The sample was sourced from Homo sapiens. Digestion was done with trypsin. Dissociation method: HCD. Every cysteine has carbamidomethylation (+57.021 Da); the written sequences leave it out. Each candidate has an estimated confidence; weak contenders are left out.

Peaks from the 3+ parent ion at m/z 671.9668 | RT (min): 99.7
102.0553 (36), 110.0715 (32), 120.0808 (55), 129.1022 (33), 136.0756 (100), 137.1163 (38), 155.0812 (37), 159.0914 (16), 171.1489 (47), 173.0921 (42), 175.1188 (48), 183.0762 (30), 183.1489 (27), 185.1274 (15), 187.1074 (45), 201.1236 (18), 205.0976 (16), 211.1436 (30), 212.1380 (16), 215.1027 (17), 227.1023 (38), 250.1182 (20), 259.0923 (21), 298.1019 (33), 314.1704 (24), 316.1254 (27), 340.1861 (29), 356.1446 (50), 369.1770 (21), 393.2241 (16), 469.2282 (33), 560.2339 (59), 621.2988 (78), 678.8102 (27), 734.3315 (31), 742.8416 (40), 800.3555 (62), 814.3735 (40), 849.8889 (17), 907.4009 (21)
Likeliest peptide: EADVDQDGRVN(+0.98)YEEFAR
Assignment confidence: almost certain, 99%
Other candidates: none close
Modified residues: deamidation on N11
Formula: C84H124N24O34
Calculated monoisotopic mass: 2012.8712 Da
Error: +3.7 ppm
Share of listed intensity explained: 55%
Bonds covered: 9 of 16
Species: Homo sapiens
Annotated peaks: y(1) at 175.1188; y(3) at 393.2241; y(6) at 814.3735; y(10)(2+) at 621.2988; y(11)(2+) at 678.8102; y(12)(2+) at 742.8416; y(13)(2+) at 800.3555; y(14)(2+) at 849.8889; y(15)(2+) at 907.4009; y(12)-NH3(2+) at 734.3315; b(2)-H2O at 183.0762; b(3)-H2O at 298.1019; a(1) at 102.0553; a(2) at 173.0921; DV-CO internal at 187.1074; DV internal at 215.1027; EE internal at 259.0923; immonium F at 120.0808; immonium Y at 136.0756